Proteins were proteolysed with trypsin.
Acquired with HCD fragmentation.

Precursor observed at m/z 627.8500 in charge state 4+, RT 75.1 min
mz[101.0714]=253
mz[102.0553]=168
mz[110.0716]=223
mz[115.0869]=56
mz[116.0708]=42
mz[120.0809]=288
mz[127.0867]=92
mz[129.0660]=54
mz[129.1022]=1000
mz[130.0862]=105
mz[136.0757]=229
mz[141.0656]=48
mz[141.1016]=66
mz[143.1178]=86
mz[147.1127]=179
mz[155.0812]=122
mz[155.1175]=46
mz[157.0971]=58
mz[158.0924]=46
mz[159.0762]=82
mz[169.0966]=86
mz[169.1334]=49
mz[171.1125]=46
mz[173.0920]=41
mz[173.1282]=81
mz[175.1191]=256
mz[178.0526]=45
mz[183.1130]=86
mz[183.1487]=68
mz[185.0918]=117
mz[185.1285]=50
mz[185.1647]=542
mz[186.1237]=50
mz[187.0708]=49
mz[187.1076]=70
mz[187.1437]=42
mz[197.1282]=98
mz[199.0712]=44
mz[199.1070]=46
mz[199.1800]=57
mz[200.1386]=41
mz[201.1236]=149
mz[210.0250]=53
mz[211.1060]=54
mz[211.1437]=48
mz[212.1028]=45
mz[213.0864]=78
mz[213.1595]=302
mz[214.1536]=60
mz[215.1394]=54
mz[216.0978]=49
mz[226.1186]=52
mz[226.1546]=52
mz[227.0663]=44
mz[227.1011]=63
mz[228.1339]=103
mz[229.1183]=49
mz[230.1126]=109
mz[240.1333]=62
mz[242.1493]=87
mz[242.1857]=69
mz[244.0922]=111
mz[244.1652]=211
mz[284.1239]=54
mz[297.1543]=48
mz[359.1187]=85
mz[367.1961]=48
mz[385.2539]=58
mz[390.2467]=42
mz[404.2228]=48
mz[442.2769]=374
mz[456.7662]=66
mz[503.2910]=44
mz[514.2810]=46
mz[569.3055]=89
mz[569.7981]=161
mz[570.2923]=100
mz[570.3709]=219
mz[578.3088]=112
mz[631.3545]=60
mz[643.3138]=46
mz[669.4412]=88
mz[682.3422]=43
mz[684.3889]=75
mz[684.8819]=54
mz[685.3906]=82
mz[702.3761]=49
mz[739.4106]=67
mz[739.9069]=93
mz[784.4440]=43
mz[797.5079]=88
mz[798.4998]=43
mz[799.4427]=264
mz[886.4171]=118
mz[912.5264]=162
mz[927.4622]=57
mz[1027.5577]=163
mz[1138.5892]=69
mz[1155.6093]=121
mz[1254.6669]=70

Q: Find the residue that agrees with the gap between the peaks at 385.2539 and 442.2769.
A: It works out to 57.0230, which fits glycine (G) (residue mass 57.0215).

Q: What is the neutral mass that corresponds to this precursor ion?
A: Applying (m/z − 1.00728) × 4 yields 2507.371 Da.

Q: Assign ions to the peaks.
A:
  175.1191 y1 +R
  385.2539 y3 +PL
  442.2769 y4 +G
  570.3709 y5 +K
  669.4412 y6 +V
  797.5079 y7 +Q
  1027.5577 y9 +DD
  514.2810 y9 2+
  1155.6093 y10 +Q
  578.3088 y10 2+
  1254.6669 y11 +V
  684.3889 y12 2+ +L
  213.1595 b2 +VL
  912.5264 b8
  456.7662 b8 2+
  158.0924 y1-NH3
  1138.5892 y10-NH3
  569.3055 y10-H2O 2+
  569.7981 y10-NH3 2+
  739.4106 y13-H2O 2+
  739.9069 y13-NH3 2+
  185.1647 a2
  359.1187 int. QDD
  101.0714 imm Q

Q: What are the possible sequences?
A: VLLKQDNTTQLVQDDQVKGPLR (very strong)

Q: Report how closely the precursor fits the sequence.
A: Using the theoretical m/z of 627.8500, one obtains an error of +0.1 ppm.

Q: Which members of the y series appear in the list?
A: y1, y3, y4, y5, y6, y7, y9, y10, y11 and y12.